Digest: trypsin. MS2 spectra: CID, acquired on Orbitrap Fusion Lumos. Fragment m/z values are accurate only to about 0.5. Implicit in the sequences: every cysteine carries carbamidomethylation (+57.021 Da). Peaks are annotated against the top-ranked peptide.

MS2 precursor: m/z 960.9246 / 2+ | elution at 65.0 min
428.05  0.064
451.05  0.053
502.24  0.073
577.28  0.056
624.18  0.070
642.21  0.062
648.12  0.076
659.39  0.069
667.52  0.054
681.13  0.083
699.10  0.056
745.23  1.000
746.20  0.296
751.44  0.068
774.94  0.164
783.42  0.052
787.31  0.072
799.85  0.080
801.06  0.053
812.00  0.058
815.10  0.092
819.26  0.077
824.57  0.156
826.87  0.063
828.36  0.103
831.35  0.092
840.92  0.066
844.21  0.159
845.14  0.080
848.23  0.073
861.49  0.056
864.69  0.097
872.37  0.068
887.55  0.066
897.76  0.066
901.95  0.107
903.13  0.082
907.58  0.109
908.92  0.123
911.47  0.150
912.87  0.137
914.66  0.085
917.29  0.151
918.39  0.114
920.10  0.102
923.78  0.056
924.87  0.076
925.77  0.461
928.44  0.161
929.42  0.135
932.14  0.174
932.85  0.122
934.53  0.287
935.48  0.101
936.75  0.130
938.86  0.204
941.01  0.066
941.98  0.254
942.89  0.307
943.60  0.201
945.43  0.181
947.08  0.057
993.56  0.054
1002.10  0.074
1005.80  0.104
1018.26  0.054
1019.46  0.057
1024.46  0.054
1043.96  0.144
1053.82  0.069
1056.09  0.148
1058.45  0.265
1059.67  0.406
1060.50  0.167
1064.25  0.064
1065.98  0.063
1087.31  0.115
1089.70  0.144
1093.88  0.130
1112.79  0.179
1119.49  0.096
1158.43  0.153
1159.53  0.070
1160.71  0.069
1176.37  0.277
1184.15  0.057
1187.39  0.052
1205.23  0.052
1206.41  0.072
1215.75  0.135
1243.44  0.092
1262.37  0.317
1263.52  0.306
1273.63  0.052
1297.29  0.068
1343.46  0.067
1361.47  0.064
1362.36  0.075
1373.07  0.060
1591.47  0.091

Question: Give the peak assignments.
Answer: y5 577.28, y6 648.12, y7 745.23, y8 844.21, y10 1058.45, y12 1262.37, y13 1361.47, y13++ 681.13, y15 1591.47, b12 1176.37, b13 1273.63, y4-H2O 502.24, y11-H2O 1187.39, y13-H2O 1343.46, b5-NH3 428.05, b7-NH3 642.21, b8-NH3 699.10, b12-H2O 1158.43, y7 isotope 746.20, b12-H2O isotope 1159.53, y12 isotope 1263.52

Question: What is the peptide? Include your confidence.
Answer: NSGADDVGFVDVPAGDEEK (99%)

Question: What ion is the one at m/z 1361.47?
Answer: m/z 1361.47 is due to y13, that is, the last 13 residues (VGFVDVPAGDEEK), charge 1+.

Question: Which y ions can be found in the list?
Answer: y5, y6, y7, y8, y10, y12, y13 and y15.

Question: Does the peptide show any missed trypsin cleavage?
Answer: Missed cleavages: none.